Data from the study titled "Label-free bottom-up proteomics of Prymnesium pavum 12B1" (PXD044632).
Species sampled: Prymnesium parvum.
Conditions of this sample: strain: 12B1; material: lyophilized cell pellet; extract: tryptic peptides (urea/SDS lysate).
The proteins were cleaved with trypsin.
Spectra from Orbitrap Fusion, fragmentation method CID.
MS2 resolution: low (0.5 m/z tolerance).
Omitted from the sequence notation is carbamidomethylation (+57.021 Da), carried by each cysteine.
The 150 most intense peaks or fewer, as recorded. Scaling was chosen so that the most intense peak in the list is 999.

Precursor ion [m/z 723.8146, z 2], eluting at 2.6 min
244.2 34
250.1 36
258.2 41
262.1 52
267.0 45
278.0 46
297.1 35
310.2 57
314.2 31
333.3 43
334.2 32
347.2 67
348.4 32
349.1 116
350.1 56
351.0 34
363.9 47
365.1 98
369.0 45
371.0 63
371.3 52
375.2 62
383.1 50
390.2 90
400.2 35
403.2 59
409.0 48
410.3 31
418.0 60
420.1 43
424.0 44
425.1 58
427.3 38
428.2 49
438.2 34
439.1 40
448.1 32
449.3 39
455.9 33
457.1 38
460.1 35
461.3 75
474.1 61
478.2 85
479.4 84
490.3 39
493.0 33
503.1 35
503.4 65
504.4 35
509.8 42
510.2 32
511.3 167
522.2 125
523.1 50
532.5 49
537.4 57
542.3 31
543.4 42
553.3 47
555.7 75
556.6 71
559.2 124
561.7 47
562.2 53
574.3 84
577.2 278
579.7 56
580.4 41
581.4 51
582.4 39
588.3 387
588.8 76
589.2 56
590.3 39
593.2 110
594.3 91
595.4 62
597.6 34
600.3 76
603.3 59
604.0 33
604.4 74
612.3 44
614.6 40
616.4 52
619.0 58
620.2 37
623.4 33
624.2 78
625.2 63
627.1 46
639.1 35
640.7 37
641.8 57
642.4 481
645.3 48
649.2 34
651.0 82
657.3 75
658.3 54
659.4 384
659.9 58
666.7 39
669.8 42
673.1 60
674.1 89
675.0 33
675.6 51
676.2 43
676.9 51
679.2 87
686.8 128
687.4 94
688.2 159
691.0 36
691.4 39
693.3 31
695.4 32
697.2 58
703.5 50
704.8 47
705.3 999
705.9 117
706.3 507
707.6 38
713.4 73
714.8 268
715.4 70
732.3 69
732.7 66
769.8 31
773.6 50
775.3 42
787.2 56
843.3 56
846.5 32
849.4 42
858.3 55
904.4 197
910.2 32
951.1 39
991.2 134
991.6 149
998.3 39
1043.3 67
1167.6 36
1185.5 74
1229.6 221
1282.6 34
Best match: TCGHSGDQTVGEAK
Conf.: high, 99%
Next best: none
Modified residues: only the fixed ones
Formula: C56H91N19O24S
Monoisotopic mass: 1445.6205 Da
Mass error: -4.0 ppm
Bond coverage: 10 of 13
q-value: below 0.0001
Protein: Uncharacterized protein (AB1Y20_016539, A0AB34ICS9)
Organism: Prymnesium parvum
Neutral mass: 1445.615 Da
Peak labels: 714.8 (parent-H2O++) | 1229.6 (b12) | 904.4 (y9) | 991.6 (y10) | 522.2 (b10++) | 593.2 (y12++) | 651.0 (b13++) | 600.3 (b6) | 604.4 (y6) | 1185.5 (y12) | 732.3 (y7) | 347.2 (y3) | 1043.3 (b10) | 843.3 (b8) | 262.1 (b2) | 438.2 (b4-H2O)